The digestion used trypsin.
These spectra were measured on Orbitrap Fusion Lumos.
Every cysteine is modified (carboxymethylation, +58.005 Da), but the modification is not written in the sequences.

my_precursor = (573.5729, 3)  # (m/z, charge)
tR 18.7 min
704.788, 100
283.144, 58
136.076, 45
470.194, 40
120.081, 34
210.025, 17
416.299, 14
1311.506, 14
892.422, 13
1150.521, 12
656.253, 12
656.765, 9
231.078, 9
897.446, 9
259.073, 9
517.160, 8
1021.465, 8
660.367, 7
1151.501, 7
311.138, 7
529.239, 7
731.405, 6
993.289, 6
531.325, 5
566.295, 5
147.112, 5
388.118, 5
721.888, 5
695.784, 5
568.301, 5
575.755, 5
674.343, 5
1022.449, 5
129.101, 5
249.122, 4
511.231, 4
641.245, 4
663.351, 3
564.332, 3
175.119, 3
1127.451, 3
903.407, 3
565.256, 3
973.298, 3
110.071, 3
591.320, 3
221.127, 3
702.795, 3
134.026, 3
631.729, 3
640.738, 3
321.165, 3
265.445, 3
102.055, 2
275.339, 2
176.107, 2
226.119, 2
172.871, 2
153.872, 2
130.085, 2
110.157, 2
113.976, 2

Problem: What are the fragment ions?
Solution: {"147.112": "y(1) +K", "416.299": "y(3) +LR", "531.325": "y(4) +D", "660.367": "y(5) +E", "731.405": "y(6) +A", "892.422": "y(7) +C", "1021.465": "y(8) +E", "511.231": "y(8)²⁺", "1150.521": "y(9) +E", "575.755": "y(9)²⁺", "1311.506": "y(10) +C", "656.253": "y(10)²⁺", "704.788": "y(11)²⁺ +P", "470.194": "y(11)³⁺", "311.138": "b(2) +FY", "129.101": "y(1)-H2O", "130.085": "y(1)-NH3", "695.784": "y(11)-H2O²⁺", "283.144": "a(2)", "231.078": "int PC-CO", "259.073": "int PC", "388.118": "int PCE", "517.160": "int PCEE", "102.055": "E immonium", "120.081": "F immonium", "136.076": "Y immonium"}

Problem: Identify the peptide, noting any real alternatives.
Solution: FYPCEECAEDLRK, probability 99%